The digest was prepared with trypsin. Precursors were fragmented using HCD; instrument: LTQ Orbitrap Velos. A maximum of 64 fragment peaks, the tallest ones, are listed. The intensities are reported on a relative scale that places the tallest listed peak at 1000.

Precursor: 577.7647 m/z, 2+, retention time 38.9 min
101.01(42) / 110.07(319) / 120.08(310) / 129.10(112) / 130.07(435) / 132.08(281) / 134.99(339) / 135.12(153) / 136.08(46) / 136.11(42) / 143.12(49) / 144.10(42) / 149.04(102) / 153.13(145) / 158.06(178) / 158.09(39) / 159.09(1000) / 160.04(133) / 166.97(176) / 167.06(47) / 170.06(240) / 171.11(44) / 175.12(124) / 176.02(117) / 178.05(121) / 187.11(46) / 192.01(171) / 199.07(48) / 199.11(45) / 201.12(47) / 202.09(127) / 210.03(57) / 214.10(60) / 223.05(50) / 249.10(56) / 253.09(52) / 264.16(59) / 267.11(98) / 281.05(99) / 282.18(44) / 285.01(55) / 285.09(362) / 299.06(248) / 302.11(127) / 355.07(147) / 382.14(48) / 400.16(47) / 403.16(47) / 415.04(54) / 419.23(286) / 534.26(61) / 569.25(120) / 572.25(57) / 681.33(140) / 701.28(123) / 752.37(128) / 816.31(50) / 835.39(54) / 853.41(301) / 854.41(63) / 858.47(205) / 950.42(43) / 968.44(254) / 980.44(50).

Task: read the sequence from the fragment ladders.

The precursor has m/z 577.7647 and charge 2+, which gives a neutral mass of 1153.515 Da.

The y-ion series, read from the C-terminus, with a start of 19.018 (water plus a proton):
y1 153.13: +134.11 = K(+6.02)
y2 282.18: +129.05 = E
y3 419.23: +137.05 = H
y4 534.26: +115.03 = D
y5 681.33: +147.07 = F
y6 752.37: +71.04 = A
y7 853.41: +101.04 = T
y8 968.44: +115.03 = D
From the end of the y ladder to the whole peptide (MH+): 186.08 = W

b series read N-terminus first; origin at a proton (1.007):
b2 302.11: +301.10 = a gap consistent with D + W
b3 403.16: +101.05 = T

The matched sequence, WDTAFDHEK[+6.0201], has a theoretical mass of 1153.514 Da.

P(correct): 0.99
Annotation:
y1 153.13
y2 282.18
y3 419.23
y4 534.26
y5 681.33
y6 752.37
y7 853.41
y8 968.44
b2 302.11
b3 403.16
y1-H2O 135.12
y1-NH3 136.11
y2-H2O 264.16
p-NH3 2+ 569.25
int FDH 400.16
Imm-H 110.07
Imm-F 120.08
Imm-W 159.09